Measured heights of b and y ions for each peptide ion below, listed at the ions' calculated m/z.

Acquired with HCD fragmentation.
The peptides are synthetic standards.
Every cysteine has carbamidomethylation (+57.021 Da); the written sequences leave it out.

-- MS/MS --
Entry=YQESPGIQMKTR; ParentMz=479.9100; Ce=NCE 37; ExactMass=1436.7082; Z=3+
[175.119,22] y1,
[276.167,18] y2,
[292.129,19] b2,
[332.184,5] y5 2+,
[388.726,8] y6 2+,
[404.262,28] y3,
[417.237,19] y7 2+,
[421.172,2] b3,
[465.763,100] y8 2+,
[509.279,16] y9 2+,
[535.302,59] y4,
[662.278,2] b6,
[663.361,88] y5,
[776.445,19] y6,
[833.466,64] y7,
[930.519,40] y8,
[1017.551,10] y9

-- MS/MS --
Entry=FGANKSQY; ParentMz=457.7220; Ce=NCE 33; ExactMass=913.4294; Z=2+
[182.081,48] y1,
[205.097,100] b2,
[276.134,13] b3,
[310.140,6] y2,
[384.188,3] y7 2+,
[390.177,10] b4,
[397.172,5] y3,
[518.272,6] b5,
[525.267,27] y4,
[605.304,12] b6,
[639.310,25] y5,
[710.347,23] y6,
[733.363,10] b7,
[767.368,72] y7

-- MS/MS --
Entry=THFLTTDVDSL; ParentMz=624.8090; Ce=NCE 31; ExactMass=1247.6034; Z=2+
[132.102,45] y1,
[219.134,82] y2,
[239.114,50] b2,
[334.161,7] y3,
[386.182,70] b3,
[408.698,7] b7 2+,
[499.266,46] b4,
[600.314,22] b5,
[701.362,9] b6,
[816.389,100] b7,
[915.457,26] b8,
[1030.484,33] b9

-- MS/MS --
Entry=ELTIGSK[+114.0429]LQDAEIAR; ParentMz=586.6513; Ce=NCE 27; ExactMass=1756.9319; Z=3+
[175.119,6] y1,
[243.134,23] b2,
[246.156,14] y2,
[280.164,2] y5 2+,
[337.677,2] y6 2+,
[344.182,11] b3,
[359.240,14] y3,
[401.706,7] y7 2+,
[458.248,2] y8 2+,
[488.283,24] y4,
[559.320,25] y5,
[579.317,18] y9 2+,
[600.317,4] b10 2+,
[622.833,21] y10 2+,
[651.344,100] y11 2+,
[674.347,57] y6,
[700.357,5] b12 2+,
[707.886,41] y12 2+,
[758.410,57] y13 2+,
[802.405,60] y7,
[814.952,5] y14 2+,
[915.489,24] y8,
[1301.681,7] y11

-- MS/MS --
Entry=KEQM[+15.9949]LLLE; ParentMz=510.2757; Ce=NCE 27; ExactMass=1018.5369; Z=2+
[148.060,74] y1,
[258.145,2] b2,
[261.145,71] y2,
[267.123,5] b4 2+,
[323.665,18] b5 2+,
[374.229,3] y3,
[380.207,18] b6 2+,
[386.203,2] b3,
[436.749,3] b7 2+,
[487.313,1] y4,
[533.239,15] b4,
[646.323,49] b5,
[759.407,100] b6,
[872.491,44] b7

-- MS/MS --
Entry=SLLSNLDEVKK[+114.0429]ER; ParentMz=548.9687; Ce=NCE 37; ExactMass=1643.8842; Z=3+
[175.119,18] y1,
[201.123,71] b2,
[304.162,14] y2,
[314.207,3] b3,
[337.701,4] y4 2+,
[387.235,5] y5 2+,
[451.756,8] y6 2+,
[509.270,21] y7 2+,
[546.299,50] y3,
[565.812,30] y8 2+,
[622.833,34] y9 2+,
[666.349,96] y10 2+,
[674.394,73] y4,
[722.891,52] y11 2+,
[773.463,47] y5,
[902.505,51] y6,
[1017.532,100] y7,
[1130.616,27] y8,
[1244.659,10] y9,
[1331.691,6] y10

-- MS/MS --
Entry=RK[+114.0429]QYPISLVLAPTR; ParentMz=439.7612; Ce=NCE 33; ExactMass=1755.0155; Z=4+
[175.119,19] y1,
[187.113,23] y3 2+,
[222.632,3] y4 2+,
[264.156,2] b3 2+,
[276.167,12] y2,
[345.688,5] b4 2+,
[373.219,100] y3,
[394.214,10] b5 2+,
[399.246,1] b2,
[444.257,58] y4,
[450.756,8] b6 2+,
[494.272,21] b7 2+,
[527.305,10] b3,
[550.814,17] b8 2+,
[557.341,61] y5,
[600.348,4] b9 2+,
[656.409,10] y6,
[690.368,21] b4,
[769.493,3] y7,
[856.525,11] y8,
[900.505,6] b6,
[987.537,7] b7,
[1100.621,8] b8,
[1199.690,2] b9

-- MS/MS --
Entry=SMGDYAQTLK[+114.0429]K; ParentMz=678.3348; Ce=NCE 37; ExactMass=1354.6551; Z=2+
[147.113,19] y1,
[219.080,48] b2,
[276.101,17] b3,
[389.251,100] y2,
[391.128,19] b4,
[502.335,33] y3,
[554.192,2] b5,
[603.382,52] y4,
[731.441,22] y5,
[802.478,43] y6,
[965.541,21] y7,
[1080.568,10] y8,
[1137.590,34] y9